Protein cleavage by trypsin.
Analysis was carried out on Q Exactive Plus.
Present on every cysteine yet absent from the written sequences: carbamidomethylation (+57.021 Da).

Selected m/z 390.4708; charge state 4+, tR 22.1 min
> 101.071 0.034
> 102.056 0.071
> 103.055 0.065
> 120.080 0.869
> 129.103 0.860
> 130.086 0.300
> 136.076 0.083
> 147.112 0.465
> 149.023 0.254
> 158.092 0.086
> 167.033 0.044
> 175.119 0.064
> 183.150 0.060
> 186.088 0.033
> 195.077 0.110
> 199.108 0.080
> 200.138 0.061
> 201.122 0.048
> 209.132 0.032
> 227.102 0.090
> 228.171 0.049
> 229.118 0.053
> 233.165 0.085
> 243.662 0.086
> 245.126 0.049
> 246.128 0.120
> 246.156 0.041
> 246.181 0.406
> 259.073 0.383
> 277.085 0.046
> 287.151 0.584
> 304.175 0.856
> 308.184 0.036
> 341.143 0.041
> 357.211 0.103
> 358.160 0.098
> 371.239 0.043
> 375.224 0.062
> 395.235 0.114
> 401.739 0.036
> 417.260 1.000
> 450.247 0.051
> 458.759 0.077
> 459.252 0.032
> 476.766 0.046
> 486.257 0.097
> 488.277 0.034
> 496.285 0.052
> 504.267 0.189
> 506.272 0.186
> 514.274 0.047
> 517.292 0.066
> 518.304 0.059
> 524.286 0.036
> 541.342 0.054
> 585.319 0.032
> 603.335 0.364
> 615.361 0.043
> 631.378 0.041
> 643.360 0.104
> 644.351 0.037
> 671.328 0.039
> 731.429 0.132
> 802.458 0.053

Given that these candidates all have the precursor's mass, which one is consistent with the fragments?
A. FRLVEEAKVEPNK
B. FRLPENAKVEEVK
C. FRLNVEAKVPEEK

(B)
Compare the matched b and y ions: 4 for A, 13 for B and 4 for C.

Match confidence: near certain, 99%
Fragment ions: 147.112 -> y1 | 246.181 -> y2 | 375.224 -> y3 | 504.267 -> y4 | 603.335 -> y5 | 731.429 -> y6 | 802.458 -> y7 | 401.739 -> y7++ | 458.759 -> y8++ | 304.175 -> b2 | 417.260 -> b3 | 209.132 -> b3++ | 643.360 -> b5 | 129.103 -> y1-H2O | 130.086 -> y1-NH3 | 228.171 -> y2-H2O | 357.211 -> y3-H2O | 486.257 -> y4-H2O | 585.319 -> y5-H2O | 450.247 -> y8-NH3++ | 514.274 -> y9-H2O++ | 287.151 -> b2-NH3 | 615.361 -> a5 | 158.092 -> int NA-CO | 186.088 -> int NA | 199.108 -> int PE-CO | 200.138 -> int AK | 201.122 -> int VE-CO | 227.102 -> int PE | 229.118 -> int VE | 341.143 -> int PEN | 358.160 -> int VEE | 496.285 -> int RLPE | 102.056 -> immonium E | 120.080 -> immonium F